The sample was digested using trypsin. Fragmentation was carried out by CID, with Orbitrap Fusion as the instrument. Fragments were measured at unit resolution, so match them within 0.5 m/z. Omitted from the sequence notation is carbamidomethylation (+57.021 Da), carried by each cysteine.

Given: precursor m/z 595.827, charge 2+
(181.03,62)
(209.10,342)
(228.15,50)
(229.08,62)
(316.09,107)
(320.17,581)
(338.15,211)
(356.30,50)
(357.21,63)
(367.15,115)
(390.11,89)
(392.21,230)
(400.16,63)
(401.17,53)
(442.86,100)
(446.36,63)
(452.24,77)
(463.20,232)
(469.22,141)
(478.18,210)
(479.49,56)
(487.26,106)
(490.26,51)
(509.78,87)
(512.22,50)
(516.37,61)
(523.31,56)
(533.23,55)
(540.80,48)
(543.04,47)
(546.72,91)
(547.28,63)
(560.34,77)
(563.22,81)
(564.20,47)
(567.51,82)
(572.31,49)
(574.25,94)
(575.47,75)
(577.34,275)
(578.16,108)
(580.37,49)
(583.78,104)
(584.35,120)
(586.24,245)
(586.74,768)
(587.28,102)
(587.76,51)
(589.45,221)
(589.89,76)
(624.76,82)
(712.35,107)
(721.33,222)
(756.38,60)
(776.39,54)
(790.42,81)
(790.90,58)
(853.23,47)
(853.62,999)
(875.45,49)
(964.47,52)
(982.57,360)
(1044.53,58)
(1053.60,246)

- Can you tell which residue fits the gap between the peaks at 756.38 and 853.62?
  Gap of 97.24 observed, consistent with residue mass 97.05 for proline (P).

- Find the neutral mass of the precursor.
  The calculation (m/z − 1.00728) × 2 returns 1189.639 Da.

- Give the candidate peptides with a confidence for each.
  {"HAEPPLGVTAAK": "near certain, 99%"}

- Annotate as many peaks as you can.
  390.11,y4+
756.38,y8+
853.62,y9+
982.57,y10+
1053.60,y11+
209.10,b2+
338.15,b3+
487.26,b10++
1044.53,b11+
964.47,y10-H2O+
320.17,b3-H2O+
181.03,a2+
586.74,prec-H2O++

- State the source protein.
  Uncharacterized protein (AB1Y20_008446, A0AB34IQI5), residues 358 to 369.

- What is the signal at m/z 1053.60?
  The peak at m/z 1053.60 is assigned to y11+, which represents the last 11 residues (AEPPLGVTAAK), charge 1+.

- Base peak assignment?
  That peak, m/z 853.62, is y9+: the last 9 residues (PPLGVTAAK), charge 1+.

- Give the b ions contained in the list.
  b2, b3, b10 and b11.